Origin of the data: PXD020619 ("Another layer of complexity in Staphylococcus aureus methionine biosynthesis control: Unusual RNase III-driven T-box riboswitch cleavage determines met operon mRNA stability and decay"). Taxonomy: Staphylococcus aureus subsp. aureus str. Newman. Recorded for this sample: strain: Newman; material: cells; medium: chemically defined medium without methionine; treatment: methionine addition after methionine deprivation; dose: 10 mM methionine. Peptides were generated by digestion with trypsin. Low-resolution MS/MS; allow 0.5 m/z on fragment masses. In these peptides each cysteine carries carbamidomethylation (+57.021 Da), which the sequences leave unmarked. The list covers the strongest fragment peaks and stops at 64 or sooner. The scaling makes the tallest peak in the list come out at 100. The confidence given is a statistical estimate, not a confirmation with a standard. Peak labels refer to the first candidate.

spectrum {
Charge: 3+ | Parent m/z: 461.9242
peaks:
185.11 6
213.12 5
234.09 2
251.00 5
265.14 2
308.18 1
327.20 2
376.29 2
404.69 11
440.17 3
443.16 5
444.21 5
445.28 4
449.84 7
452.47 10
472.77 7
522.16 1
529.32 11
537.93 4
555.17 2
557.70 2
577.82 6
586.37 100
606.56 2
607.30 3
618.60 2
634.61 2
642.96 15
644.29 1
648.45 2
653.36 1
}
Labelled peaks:
y10²⁺: 586.37
y11²⁺: 642.96
y4: 529.32
y8²⁺: 472.77
a2: 185.11
b2: 213.12
b4: 440.17
y4²⁺: 265.14
Leading candidate: VLNIVNSDPERK [0.99]
Theoretical neutral mass: 1382.7518 Da; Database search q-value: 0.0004; Taxon: Staphylococcus aureus; Measured neutral mass: 1382.751 Da; Stretches of unproven order: N3-I4, V5-D8, P9-K12